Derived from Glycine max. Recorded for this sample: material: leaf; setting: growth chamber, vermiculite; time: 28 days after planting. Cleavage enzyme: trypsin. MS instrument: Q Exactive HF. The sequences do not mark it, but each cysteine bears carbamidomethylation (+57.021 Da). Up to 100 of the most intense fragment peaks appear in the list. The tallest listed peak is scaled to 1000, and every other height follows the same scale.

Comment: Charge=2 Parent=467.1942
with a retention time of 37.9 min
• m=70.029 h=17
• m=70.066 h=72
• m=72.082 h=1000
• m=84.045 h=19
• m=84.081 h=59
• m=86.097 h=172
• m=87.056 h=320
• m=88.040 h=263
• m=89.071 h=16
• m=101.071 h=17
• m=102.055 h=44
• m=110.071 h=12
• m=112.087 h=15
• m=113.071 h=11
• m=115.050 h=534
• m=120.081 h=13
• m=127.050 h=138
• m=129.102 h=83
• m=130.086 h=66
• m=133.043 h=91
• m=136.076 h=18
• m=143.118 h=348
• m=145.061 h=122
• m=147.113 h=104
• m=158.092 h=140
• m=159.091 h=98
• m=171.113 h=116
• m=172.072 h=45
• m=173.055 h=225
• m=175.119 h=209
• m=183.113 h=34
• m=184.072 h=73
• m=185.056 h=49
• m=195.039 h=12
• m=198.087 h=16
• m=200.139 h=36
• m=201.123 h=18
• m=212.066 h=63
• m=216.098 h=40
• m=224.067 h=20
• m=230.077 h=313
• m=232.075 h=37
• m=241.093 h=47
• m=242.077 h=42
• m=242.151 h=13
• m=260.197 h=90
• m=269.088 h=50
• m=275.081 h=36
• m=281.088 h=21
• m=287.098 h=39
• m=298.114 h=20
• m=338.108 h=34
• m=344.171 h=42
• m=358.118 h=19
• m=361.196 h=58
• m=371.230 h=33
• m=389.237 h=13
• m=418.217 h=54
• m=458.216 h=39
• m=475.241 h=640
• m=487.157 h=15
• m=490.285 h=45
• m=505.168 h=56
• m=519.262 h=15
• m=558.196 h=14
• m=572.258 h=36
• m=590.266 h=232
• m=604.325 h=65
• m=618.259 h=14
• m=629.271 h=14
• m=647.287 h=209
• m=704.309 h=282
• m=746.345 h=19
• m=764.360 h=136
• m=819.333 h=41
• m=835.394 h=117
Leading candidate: GGDGGDGGWR 0.99
Theoretical neutral mass: 932.3737 Da | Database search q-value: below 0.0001 | Measured neutral mass: 932.374 Da | Residues whose order the peaks leave open: none
Identified fragments:
475.241: y4
115.050: b2
87.056: a2
230.077: b3
704.309: y7
88.040: imm D
590.266: y5
173.055: internal GD
647.287: y6
175.119: y1
158.092: y1-17
145.061: internal GD-28
159.091: imm W
212.066: b3-18
361.196: y2
418.217: y3
269.088: b4-18
344.171: y2-17
819.333: y8
287.098: b4
458.216: y4-17
572.258: y5-18
112.087: imm R-17
629.271: y6-18